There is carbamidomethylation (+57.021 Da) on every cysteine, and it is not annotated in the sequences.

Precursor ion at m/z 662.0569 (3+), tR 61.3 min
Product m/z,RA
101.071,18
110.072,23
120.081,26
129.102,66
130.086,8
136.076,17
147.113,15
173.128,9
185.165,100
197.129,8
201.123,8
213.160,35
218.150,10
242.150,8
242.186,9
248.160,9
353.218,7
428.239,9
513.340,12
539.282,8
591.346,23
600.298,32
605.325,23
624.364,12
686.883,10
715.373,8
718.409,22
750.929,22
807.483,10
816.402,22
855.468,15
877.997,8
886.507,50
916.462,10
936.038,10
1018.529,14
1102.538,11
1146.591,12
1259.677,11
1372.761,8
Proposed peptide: IVSALKLIQYHLTQQTK
Confidence: secure
Molecular formula: C91H154N24O25 | Calculated mass: 1983.1517 Da | Precursor mass error: -1.4 ppm | Share of listed intensity explained: 73% | Backbone bonds with an ion: 12 of 16 | Order not fixed by the main ion series: S3-L5, T13-Q15
Fragment matches: 101.07 imm Q, 110.07 imm H, 129.10 y1-H2O, 130.09 y1-NH3, 136.08 imm Y, 147.11 y1, 185.17 a2, 213.16 b2, 242.15 int(IQ), 242.19 int(LK), 248.16 y2, 353.22 b4-H2O, 428.24 y7++, 605.33 y5, 624.36 y16+++, 686.88 y11++, 718.41 y6, 750.93 y12++, 855.47 y7, 878.00 y15-NH3++, 886.51 y15++, 936.04 y16++, 1018.53 y8, 1146.59 y9, 1259.68 y10, 1372.76 y11

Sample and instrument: The sample material stems from Homo sapiens. Sample conditions: material: ejaculated spermatozoa. The fragmentation method was HCD.